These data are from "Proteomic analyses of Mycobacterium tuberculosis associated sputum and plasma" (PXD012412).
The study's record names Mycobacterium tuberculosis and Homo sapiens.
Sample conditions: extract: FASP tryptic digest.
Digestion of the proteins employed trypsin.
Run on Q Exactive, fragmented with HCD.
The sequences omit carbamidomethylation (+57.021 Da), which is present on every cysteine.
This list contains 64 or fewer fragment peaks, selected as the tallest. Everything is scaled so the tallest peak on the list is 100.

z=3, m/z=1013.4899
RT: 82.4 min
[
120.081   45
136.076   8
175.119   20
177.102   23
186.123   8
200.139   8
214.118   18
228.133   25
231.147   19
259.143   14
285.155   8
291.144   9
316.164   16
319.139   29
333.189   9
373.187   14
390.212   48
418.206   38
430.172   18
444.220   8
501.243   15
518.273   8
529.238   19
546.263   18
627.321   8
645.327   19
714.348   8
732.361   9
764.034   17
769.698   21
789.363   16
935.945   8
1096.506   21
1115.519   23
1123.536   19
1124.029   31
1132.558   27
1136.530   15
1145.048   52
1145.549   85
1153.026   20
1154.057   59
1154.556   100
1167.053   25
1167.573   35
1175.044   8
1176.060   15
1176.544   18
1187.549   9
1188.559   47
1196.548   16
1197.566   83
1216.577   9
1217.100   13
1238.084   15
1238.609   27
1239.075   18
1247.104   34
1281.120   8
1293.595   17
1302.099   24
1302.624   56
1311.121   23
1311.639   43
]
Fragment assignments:
- 175.119: y1
- 1154.057: y18²⁺
- 1197.566: y19²⁺
- 1247.104: y20²⁺
- 1311.121: y21²⁺
- 319.139: b4
- 418.206: b5
- 546.263: b6
- 645.327: b7
- 732.361: b8
- 1096.506: y17-H2O²⁺
- 1145.048: y18-H2O²⁺
- 1145.549: y18-NH3²⁺
- 1188.559: y19-H2O²⁺
- 1238.084: y20-H2O²⁺
- 1238.609: y20-NH3²⁺
- 1302.099: y21-H2O²⁺
- 1302.624: y21-NH3²⁺
- 529.238: b6-NH3
- 627.321: b7-H2O
- 714.348: b8-H2O
- 177.102: a2
- 291.144: a4
- 390.212: a5
- 186.123: internal NV-CO
- 200.139: internal VQ-CO
- 214.118: internal NV
- 228.133: internal VQ
- 285.155: internal GVQ
- 120.081: imm(F)
- 136.076: imm(Y)
- 1154.556: y18²⁺+i
Possible sequences:
#1 GFGGVQVSPPNENVAIYNPFRPWWER plus a sodium ion in place of a proton (+21.982 Da), site not determined - 0.40
Precursor neutral mass: 3037.448 Da